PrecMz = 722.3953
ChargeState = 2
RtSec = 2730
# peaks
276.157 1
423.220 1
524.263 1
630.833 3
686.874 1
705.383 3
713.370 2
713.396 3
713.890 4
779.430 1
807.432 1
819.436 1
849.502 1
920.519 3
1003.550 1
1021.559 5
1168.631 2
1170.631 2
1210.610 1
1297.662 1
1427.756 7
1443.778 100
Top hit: AITTRYTLTFEK
ID confidence: almost certain
Not ruled out: none
PTMs: none; Molecular formula: C66H106N16O20; Calculated mass: 1442.7769 Da; Mass error: -0.6 ppm; Matched intensity: 86%
Peak identities:
276.157  y2
423.220  y3
524.263  y4
686.874  y11(2+)
807.432  b7
920.519  b8
1021.559  b9
1168.631  b10
1297.662  b11
1003.550  b9-H2O
713.396  p-H2O(2+)
713.890  p-NH3(2+)
1443.778  p

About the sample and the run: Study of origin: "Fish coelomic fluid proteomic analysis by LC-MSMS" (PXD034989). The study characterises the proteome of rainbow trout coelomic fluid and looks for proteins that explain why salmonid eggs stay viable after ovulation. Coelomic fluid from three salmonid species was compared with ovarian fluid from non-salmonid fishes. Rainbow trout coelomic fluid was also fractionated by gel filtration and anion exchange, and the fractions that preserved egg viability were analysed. Digestion was done with trypsin. These spectra were measured on timsTOF Pro.